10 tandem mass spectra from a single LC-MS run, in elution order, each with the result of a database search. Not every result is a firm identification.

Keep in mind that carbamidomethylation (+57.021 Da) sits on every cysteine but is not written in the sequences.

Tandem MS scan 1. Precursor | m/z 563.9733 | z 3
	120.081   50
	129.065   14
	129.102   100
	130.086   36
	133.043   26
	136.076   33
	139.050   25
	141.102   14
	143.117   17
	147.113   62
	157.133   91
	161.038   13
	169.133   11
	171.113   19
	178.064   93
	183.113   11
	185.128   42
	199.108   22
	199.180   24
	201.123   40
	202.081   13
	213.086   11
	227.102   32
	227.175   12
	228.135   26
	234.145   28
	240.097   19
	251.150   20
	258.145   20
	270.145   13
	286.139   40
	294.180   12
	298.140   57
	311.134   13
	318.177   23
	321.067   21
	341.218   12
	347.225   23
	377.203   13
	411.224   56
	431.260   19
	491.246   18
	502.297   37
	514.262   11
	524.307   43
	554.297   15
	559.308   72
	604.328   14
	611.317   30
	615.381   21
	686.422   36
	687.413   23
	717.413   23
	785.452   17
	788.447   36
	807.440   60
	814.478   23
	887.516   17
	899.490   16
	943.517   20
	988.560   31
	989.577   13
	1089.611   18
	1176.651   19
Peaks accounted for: 147.113 -> y_1 +K, 234.145 -> y_2 +S, 347.225 -> y_3 +L, 559.308 -> y_5 +PD, 788.447 -> y_7 +TK, 887.516 -> y_8 +V, 988.560 -> y_9 +T, 1089.611 -> y_10 +T, 1176.651 -> y_11 +S, 171.113 -> b_2 +IG, 286.139 -> b_3 +D, 129.102 -> y_1-18, 130.086 -> y_1-17, 143.117 -> a_2, 258.145 -> a_3
Possible sequences:
* IGDINSTTVTKPDLSK picked at isotope +1 - 98%
Modified residues: none
Molecular formula: C72H125N19O27
Monoisotopic mass: 1687.8992 Da
Stretches of unproven order: I1-G2, I4-N5, T10-K11, P12-D13

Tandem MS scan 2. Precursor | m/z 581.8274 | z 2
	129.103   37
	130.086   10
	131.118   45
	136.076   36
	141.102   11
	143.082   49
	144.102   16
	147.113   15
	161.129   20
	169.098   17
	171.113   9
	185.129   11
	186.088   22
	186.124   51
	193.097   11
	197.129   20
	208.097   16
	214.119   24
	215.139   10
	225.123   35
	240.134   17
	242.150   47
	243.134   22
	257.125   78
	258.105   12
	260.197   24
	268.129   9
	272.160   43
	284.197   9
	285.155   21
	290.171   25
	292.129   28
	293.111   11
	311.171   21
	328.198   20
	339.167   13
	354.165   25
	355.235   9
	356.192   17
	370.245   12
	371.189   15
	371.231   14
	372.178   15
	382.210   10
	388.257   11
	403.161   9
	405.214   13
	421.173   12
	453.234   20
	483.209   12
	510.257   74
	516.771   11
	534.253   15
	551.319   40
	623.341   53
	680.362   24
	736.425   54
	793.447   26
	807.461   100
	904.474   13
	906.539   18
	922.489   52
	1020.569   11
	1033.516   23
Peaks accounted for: 147.113 -> y_1 +K, 290.171 -> y_2 +E(me), 453.234 -> y_3 +Y, 510.257 -> y_4 +G, 623.341 -> y_5 +I, 736.425 -> y_6 +L, 807.461 -> y_7 +A, 906.539 -> y_8 +V, 1020.569 -> y_9 +N, 143.082 -> b_2 +AA, 257.125 -> b_3 +N, 356.192 -> b_4 +V, 129.103 -> y_1-18, 130.086 -> y_1-17, 272.160 -> y_2-18, 339.167 -> b_4-17, 328.198 -> a_4, 284.197 -> int(VAL), 285.155 -> int(ANV), 355.235 -> int(ALIG), 136.076 -> imm Y
Possible sequences:
* AANVALIGYE(me)K - 90%
Modified residues: methylation on E10
Molecular formula: C53H87N13O16
Monoisotopic mass: 1161.6394 Da
Stretches of unproven order: none

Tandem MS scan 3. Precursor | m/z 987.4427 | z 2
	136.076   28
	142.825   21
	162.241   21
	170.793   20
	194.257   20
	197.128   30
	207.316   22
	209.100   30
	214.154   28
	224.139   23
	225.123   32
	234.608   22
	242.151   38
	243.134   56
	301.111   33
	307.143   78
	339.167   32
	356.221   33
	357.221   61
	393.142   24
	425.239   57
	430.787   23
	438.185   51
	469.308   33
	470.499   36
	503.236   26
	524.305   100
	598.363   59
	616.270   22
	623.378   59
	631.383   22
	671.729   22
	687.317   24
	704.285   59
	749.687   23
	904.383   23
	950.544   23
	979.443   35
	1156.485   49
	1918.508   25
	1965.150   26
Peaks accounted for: 307.143 -> y_2 +CK, 438.185 -> y_3 +M, 704.285 -> y_5 +HE, 1156.485 -> y_9, 242.151 -> b_2 +QL, 224.139 -> b_2-18, 225.123 -> b_2-17, 339.167 -> b_3-17, 616.270 -> b_5-18, 687.317 -> b_6-18, 214.154 -> a_2, 393.142 -> int(NYD), 136.076 -> imm Y
Possible sequences:
* QLNYDAIHDTVHEMCK - 90%
Modified residues: only the fixed ones
Molecular formula: C83H128N24O28S2
Monoisotopic mass: 1972.8771 Da
Stretches of unproven order: Q1-L2, N3-I7, H8-V11, H12-E13, C15-K16

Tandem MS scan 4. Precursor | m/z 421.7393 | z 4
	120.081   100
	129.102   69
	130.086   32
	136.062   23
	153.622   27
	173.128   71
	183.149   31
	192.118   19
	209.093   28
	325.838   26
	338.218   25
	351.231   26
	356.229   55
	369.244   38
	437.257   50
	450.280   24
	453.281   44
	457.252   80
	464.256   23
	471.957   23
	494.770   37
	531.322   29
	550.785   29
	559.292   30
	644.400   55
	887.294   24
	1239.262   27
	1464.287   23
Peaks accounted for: 457.252 -> y_4, 437.257 -> y_7(2+) +FLR, 494.770 -> y_8(2+) +D, 559.292 -> y_9(2+) +E, 356.229 -> b_3 +NKL, 453.281 -> b_4 +P, 338.218 -> b_3-18, 120.081 -> imm F
Possible sequences:
* NKLPIEDFLRPQGR picked at isotope +1 - 90%
Modified residues: none
Molecular formula: C75H123N23O21
Monoisotopic mass: 1681.9264 Da
Stretches of unproven order: N1-L3, F8-R10, P11-R14

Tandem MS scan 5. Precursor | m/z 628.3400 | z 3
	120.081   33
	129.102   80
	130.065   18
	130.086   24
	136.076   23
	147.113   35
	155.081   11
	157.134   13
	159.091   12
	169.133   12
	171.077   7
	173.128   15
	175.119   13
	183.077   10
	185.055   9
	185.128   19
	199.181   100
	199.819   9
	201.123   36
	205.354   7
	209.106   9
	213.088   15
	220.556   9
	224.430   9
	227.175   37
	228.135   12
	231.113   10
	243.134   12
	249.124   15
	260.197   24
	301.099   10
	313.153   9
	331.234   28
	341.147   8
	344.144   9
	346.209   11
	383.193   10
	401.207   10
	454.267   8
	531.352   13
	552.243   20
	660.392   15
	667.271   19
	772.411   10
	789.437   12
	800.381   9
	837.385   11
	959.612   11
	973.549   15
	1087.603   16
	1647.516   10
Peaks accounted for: 147.113 -> y_1 +K, 260.197 -> y_2 +L, 331.234 -> y_3 +A, 531.352 -> y_5 +SI, 660.392 -> y_6 +E, 789.437 -> y_7 +E, 973.549 -> y_9 +AL, 1087.603 -> y_10 +N, 227.175 -> b_2 +II, 129.102 -> y_1-18, 130.086 -> y_1-17, 772.411 -> y_7-17, 199.181 -> a_2
Possible sequences:
* IINPDDKNALEESIALK - 99%
Modified residues: none
Molecular formula: C82H139N21O29
Monoisotopic mass: 1882.0048 Da
Peptide ends: one end was not made by the enzyme
Stretches of unproven order: N3-K7, A9-L10, S13-I14

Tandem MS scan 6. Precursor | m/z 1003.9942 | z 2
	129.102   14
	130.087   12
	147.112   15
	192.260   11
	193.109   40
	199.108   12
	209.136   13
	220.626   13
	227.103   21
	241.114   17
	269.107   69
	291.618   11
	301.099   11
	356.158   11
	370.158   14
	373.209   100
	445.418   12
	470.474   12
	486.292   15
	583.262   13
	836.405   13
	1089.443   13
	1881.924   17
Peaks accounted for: 147.112 -> y_1 +K, 373.209 -> y_3 +PE, 486.292 -> y_4 +I, 269.107 -> b_2 +HM, 370.158 -> b_3 +T, 583.262 -> b_5 +VN, 129.102 -> y_1-18, 130.087 -> y_1-17, 241.114 -> a_2, 199.108 -> int(PE-28), 227.103 -> int(PE)
Possible sequences:
* HMTVNTFEEITTDIPEK picked at isotope +2 - 90%
Modified residues: none
Molecular formula: C87H137N21O31S
Monoisotopic mass: 2003.9510 Da
Stretches of unproven order: H1-M2, V4-N5, T6-D13, P15-E16

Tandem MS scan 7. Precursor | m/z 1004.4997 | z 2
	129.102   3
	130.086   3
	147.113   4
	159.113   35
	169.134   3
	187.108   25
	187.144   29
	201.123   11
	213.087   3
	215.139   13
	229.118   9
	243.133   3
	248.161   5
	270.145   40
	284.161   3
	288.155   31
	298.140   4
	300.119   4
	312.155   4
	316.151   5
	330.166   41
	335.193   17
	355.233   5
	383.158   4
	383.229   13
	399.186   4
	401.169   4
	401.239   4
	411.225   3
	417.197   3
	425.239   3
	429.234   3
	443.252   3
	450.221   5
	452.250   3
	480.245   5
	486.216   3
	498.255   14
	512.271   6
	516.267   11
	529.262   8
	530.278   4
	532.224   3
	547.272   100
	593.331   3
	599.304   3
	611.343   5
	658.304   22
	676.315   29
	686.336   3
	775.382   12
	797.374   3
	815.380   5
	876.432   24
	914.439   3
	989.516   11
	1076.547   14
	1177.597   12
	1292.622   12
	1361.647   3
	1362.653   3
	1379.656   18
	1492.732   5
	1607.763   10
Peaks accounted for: none
Possible sequences: no reliable match

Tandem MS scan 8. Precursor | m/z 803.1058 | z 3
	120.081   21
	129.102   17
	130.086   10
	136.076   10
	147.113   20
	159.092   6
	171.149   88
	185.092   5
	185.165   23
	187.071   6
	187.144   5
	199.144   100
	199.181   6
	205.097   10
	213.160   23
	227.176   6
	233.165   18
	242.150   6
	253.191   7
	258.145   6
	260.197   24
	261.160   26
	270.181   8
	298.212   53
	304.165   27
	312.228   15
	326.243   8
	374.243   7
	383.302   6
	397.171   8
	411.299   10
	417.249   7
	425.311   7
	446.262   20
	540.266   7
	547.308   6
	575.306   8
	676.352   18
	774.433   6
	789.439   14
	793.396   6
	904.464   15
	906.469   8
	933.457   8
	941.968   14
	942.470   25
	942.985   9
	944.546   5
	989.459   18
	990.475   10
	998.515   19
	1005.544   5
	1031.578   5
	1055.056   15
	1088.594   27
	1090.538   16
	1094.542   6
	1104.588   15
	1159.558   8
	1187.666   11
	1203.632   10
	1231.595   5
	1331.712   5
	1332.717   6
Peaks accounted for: 147.113 -> y_1 +K, 260.197 -> y_2 +L, 446.262 -> y_4 +GE, 575.306 -> y_5 +E, 676.352 -> y_6 +T, 789.439 -> y_7 +I, 904.464 -> y_8 +D, 1090.538 -> y_9 +W, 1203.632 -> y_10 +L, 1331.712 -> y_11 +K, 941.968 -> y_16(2+), 998.515 -> y_17(2+) +L, 1055.056 -> y_18(2+) +L, 1104.588 -> y_19(2+) +V, 199.144 -> b_2 +VV, 298.212 -> b_3 +V, 411.299 -> b_4 +L, 129.102 -> y_1-18, 130.086 -> y_1-17, 933.457 -> y_16-17(2+), 171.149 -> a_2, 383.302 -> a_4, 185.165 -> int(VL-28), 187.071 -> int(EG), 199.181 -> int(LL-28), 213.160 -> int(VL), 227.176 -> int(LL), 312.228 -> int(VVL), 326.243 -> int(VLL), 425.311 -> int(VVLL), 159.092 -> imm W, 942.470 -> y_16(2+) isotope, 1332.717 -> y_11 isotope
Possible sequences:
* VVVLLGQNHDKLWDITEGELK picked at isotope +1 - 99%
Modified residues: none
Molecular formula: C109H176N28O33
Monoisotopic mass: 2405.2955 Da
Stretches of unproven order: G6-D10, G18-E19

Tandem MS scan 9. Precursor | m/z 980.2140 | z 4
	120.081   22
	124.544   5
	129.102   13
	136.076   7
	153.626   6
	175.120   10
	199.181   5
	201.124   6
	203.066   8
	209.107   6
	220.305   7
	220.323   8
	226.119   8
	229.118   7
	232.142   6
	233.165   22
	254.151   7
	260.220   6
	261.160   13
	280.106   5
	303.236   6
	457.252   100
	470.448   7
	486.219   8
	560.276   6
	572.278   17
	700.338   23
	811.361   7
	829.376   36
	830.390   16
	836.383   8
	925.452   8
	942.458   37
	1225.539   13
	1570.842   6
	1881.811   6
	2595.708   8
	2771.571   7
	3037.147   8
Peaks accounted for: 175.120 -> y_1 +R, 232.142 -> y_2 +G, 457.252 -> y_4 +PQ, 572.278 -> y_5 +D, 700.338 -> y_6 +Q, 829.376 -> y_7 +E, 942.458 -> y_8 +L, 261.160 -> b_2 +LF, 830.390 -> b_15(2+), 811.361 -> y_7-18, 560.276 -> b_5-18, 233.165 -> a_2, 201.124 -> int(VT), 203.066 -> int(SD), 226.119 -> int(PQ), 229.118 -> int(LD), 486.219 -> int(LEQD), 120.081 -> imm F
Possible sequences:
* LFTSESVTEGHPDKMCDQISDAILDAILEQDPQGR picked at isotope +2 - 65%
* LFTSESVTEGHPDKMCDQ(deam)ISDAILDAILEQDPQGR picked at isotope +1 - 20%
Deamidation and a 13C precursor both add about 1 Da.

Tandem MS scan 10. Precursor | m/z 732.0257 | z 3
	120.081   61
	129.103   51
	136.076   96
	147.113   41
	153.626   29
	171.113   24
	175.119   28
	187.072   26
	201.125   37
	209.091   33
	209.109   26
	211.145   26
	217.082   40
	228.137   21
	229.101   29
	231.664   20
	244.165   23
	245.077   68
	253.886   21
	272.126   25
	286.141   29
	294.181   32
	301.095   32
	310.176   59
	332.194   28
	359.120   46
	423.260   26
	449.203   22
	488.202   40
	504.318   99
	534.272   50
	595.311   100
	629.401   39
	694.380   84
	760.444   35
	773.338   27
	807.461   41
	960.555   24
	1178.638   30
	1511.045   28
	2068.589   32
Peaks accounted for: 147.113 -> y_1 +K, 310.176 -> y_2 +Y, 423.260 -> y_3 +L, 595.311 -> y_5 +GD, 694.380 -> y_6 +V, 807.461 -> y_7 +I, 245.077 -> b_2 +DE, 359.120 -> b_3 +N, 129.103 -> y_1-18, 217.082 -> a_2, 272.126 -> int(VGD), 286.141 -> int(VAD), 449.203 -> int(GDLY), 488.202 -> int(PMMQ), 136.076 -> imm Y
Possible sequences:
* DENAPMMQVADLAIVGDLYK picked at isotope +1 - 90%
Modified residues: none
Molecular formula: C95H153N23O32S2
Monoisotopic mass: 2192.0493 Da
Stretches of unproven order: D1-E2, A4-A13, G16-D17

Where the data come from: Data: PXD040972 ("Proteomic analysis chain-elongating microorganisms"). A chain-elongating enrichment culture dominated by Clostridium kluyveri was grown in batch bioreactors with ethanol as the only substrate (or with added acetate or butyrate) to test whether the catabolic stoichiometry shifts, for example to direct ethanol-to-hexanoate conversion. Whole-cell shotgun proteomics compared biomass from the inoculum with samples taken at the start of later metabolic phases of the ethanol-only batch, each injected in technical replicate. Cleavage enzyme: trypsin. Instrument = Q Exactive; fragmentation = HCD.